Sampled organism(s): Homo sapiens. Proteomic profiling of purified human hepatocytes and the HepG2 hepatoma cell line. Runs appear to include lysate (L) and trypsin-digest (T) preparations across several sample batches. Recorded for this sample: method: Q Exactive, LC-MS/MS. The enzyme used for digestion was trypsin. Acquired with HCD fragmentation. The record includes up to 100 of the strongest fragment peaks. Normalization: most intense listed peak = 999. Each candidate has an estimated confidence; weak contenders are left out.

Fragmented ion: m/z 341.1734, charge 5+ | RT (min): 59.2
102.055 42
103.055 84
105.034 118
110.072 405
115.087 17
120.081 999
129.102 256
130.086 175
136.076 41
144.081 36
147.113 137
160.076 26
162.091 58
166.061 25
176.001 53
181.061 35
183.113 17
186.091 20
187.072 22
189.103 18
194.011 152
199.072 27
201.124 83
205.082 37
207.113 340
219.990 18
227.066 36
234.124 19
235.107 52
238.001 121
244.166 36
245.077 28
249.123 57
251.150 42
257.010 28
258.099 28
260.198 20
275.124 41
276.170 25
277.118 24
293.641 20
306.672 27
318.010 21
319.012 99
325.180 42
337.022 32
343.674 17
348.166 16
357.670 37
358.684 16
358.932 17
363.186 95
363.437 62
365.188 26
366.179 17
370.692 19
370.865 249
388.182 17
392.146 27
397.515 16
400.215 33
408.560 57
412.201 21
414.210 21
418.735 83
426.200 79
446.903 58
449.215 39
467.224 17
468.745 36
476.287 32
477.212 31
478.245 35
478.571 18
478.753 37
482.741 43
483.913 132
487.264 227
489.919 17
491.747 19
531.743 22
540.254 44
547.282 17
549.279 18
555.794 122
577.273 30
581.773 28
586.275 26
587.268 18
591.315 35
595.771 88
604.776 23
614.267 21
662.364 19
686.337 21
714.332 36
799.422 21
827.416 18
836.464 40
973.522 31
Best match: SFEDIHHYREQIK
Probability correct: 99%
Modified residues: none | Molecular formula: C76H112N22O23 | Theoretical neutral mass: 1700.8271 Da | Cleavages seen: 8 of 12 | Source protein: GTPase KRas (KRAS, P01116) | Protein positions: 89-101
What each peak is:
147.11  y(1)
260.20  y(2)
836.46  y(6)
418.74  y(6)++
973.52  y(7)
487.26  y(7)++
325.18  y(7)+++
555.79  y(8)++
370.87  y(8)+++
408.56  y(9)+++
446.90  y(10)+++
489.92  y(11)+++
235.11  b(2)
129.10  y(1)-H2O
130.09  y(1)-NH3
478.75  y(7)-NH3++
547.28  y(8)-NH3++
207.11  a(2)
227.07  int(ED-H2O)
245.08  int(ED)
249.12  int(FE-CO)
251.15  int(IH)
275.12  int(HH)
277.12  int(FE)
366.18  int(DIH)
392.15  int(FED)
414.21  int(REQ)
449.22  int(YRE)
577.27  int(YREQ)
586.28  int(HYRE)
102.06  immonium E
110.07  immonium H
120.08  immonium F
136.08  immonium Y